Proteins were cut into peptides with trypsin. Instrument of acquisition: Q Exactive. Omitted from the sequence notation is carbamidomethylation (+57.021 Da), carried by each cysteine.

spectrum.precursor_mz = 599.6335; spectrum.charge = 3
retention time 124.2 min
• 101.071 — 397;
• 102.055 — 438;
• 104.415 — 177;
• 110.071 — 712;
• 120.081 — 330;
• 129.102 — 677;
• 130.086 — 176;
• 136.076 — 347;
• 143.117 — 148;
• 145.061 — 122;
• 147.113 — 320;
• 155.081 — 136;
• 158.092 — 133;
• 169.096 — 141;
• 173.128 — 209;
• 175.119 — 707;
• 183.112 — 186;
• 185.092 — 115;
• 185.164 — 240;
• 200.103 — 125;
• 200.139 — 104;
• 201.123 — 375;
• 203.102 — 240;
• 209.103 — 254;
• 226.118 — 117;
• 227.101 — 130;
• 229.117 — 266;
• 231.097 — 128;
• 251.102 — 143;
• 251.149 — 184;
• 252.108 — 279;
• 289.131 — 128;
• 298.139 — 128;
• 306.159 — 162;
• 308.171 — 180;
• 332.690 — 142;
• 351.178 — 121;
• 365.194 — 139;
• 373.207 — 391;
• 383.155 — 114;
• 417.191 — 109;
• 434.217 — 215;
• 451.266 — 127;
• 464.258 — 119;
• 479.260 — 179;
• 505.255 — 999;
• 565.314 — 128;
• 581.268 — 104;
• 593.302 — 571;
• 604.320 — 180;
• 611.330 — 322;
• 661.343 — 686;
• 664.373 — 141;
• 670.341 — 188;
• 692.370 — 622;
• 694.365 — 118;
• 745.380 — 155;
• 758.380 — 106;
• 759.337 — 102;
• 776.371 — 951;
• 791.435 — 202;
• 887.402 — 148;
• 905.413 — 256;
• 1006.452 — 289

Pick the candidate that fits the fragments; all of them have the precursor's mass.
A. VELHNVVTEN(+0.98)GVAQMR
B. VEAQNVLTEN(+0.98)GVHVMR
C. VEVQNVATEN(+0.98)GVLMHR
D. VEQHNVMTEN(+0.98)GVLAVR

Result: A, VELHNVVTEN(+0.98)GVAQMR. b and y ions matched in the spectrum: 14 for A, 3 for B, 2 for C and 2 for D.

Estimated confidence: 99%
Assignments: 505.26 y4+ | 776.37 y7+ | 110.07 immonium H | 175.12 y1+ | 661.34 y6+ | 692.37 b6+ | 593.30 b5+ | 102.06 immonium E | 101.07 immonium Q | 201.12 a2+ | 1006.45 y9+ | 252.11 internal HN | 229.12 b2+ | 905.41 y8+ | 203.10 internal TE-CO | 434.22 y3+ | 791.44 b7+ | 251.15 internal LH | 604.32 y5+ | 479.26 b4+ | 306.16 y2+ | 887.40 y8-H2O+ | 664.37 a6+ | 365.19 internal LHN | 158.09 y1-NH3+ | 289.13 y2-NH3+ | 231.10 internal TE | 451.27 a4+ | 200.10 internal AQ | 351.18 internal HNV | 464.26 internal LHNV | 417.19 y3-NH3+ | 759.34 y7-NH3+